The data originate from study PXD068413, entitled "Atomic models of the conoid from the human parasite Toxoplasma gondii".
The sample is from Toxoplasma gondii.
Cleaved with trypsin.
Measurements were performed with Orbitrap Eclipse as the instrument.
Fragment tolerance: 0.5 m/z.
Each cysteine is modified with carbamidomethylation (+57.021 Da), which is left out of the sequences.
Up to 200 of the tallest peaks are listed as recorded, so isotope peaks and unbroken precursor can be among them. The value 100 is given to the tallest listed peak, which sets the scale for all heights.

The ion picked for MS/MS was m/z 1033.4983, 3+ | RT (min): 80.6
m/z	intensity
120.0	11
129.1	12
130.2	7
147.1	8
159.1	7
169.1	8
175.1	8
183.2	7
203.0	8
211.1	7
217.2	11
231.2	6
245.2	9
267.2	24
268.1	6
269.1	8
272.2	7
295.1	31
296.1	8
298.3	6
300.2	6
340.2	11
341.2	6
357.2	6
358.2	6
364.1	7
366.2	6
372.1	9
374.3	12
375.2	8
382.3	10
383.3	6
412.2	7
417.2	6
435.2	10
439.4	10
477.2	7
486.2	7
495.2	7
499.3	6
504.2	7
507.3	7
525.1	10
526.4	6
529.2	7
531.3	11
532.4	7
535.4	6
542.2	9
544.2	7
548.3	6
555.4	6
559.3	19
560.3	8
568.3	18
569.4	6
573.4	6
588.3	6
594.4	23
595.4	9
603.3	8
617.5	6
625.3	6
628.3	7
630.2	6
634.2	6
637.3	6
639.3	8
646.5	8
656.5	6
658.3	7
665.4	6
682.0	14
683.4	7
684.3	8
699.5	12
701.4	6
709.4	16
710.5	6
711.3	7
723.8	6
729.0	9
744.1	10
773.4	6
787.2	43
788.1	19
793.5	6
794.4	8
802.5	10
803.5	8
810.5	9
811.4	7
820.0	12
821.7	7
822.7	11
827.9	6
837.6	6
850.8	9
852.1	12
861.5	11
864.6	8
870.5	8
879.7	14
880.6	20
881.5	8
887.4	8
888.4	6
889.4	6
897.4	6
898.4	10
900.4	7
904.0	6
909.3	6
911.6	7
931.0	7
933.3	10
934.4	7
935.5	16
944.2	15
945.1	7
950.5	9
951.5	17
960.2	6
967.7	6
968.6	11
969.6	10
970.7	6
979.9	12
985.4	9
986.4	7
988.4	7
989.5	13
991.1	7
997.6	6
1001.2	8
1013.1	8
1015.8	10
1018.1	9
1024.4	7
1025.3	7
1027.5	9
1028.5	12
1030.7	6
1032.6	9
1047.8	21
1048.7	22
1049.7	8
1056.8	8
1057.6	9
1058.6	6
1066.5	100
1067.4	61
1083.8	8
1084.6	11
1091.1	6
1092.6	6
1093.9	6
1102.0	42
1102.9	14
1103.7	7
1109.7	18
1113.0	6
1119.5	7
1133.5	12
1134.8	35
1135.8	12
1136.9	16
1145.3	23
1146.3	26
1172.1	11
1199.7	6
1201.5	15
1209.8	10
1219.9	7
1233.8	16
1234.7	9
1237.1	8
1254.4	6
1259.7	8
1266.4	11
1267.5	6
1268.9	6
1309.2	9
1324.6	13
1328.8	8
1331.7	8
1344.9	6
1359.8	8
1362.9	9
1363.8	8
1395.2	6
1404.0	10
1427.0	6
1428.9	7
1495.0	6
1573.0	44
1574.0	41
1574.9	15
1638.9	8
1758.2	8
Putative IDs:
1. M[Oxidation]FSADNQSAPFEGGAPLEVSPLKDSNFVK (prob. 0.99)
Modified residues: oxidation on M1; Formula: C137H208N34O46S; Bond coverage: 20 of 28; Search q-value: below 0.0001; Protein: Uncharacterized protein (TGME49_292950, A0A125YMU5); Protein positions: 703-731; Species: Toxoplasma gondii; Measured neutral mass: 3097.473 Da; Residues the ladder does not order: M1-F2, A4-D5, N6-Q7, P10-F11, P16-L17, N26-V28
Annotation: 1066.5 is y20^2+, 1573.0 is y14, 787.2 is y14^2+, 1102.0 is y21^2+, 1574.0 is y14 M+1, 1134.8 is y10, 295.1 is b2, 267.2 is a2, 1145.3 is y22^2+, 594.4 is y5, 1047.8 is y9, 568.3 is b5, 951.5 is b9-NH3, 709.4 is y6, 1233.8 is y11, 944.2 is y18^2+, 682.0 is y12^2+, 879.7 is y17^2+, 1324.6 is b12-NH3, 1135.8 is y10 M+1, 1266.4 is y24^2+, 822.7 is y15^2+, 435.2 is b4-H2O, 382.3 is b3, 1362.9 is y12, 810.5 is b7, 1234.7 is y11 M+1, 595.4 is y5 M+1, 1027.5 is p-H2O^3+, 950.5 is y8, 1363.8 is y12 M+1, 147.1 is y1, 507.3 is y4, 837.6 is y7, 897.4 is b8, 569.4 is b5 M+1, 710.5 is y6 M+1